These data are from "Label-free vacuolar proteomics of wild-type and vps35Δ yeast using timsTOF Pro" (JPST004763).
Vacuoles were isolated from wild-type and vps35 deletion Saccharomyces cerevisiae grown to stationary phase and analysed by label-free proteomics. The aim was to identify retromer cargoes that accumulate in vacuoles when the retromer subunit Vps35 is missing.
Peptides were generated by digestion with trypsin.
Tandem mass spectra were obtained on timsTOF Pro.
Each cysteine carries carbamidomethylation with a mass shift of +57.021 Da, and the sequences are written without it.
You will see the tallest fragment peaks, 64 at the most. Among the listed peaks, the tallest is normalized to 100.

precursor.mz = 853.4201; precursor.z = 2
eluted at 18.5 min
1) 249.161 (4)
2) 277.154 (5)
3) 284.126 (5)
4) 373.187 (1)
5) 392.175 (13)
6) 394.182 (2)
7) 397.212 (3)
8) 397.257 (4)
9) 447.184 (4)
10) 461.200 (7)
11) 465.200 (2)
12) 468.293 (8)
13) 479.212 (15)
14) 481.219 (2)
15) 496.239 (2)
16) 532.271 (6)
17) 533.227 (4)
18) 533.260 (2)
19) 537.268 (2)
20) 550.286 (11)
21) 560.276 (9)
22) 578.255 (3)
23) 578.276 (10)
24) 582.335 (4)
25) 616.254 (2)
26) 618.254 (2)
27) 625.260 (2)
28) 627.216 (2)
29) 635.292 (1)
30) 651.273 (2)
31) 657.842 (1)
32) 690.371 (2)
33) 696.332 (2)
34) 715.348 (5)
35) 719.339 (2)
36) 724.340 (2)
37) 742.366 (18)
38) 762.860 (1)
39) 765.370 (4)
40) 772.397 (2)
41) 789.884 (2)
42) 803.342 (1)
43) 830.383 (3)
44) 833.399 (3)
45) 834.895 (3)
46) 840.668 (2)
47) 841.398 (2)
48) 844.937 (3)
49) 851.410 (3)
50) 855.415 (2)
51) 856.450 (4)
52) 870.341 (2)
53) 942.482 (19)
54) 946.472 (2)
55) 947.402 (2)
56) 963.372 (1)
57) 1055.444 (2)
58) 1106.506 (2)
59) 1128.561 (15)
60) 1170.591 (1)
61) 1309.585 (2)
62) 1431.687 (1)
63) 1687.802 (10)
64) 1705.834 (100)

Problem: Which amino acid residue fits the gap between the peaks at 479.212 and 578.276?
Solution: That is a gap of 99.064, so it matches valine (V) (residue mass 99.068).

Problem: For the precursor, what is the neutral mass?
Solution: Neutral mass: 1704.826 Da; formula: (m/z − 1.00728) × 2.

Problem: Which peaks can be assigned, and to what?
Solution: 1705.834 = p | 942.482 = y8 | 742.366 = y6 | 479.212 = b4 | 1128.561 = y9 | 550.286 = a5 | 578.276 = b5 | 560.276 = b5-H2O | 468.293 = y4 | 461.200 = b4-H2O | 715.348 = y12++ | 277.154 = b2 | 582.335 = y5 | 249.161 = a2 | 397.257 = y3 | 1106.506 = b9-H2O | 946.472 = b8-H2O | 1309.585 = b11 | 373.187 = internal SVW

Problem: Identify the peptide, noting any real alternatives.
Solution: YLDSVWSICNAHLK
Certainty: very high
Competing matches: none

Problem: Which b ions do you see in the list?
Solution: b2, b4, b5 and b11.

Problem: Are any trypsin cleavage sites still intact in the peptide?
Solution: Zero missed sites.

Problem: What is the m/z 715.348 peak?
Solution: mz=715.348; ion=y12++; description=the last 12 residues (DSVWSICNAHLK), charge 2+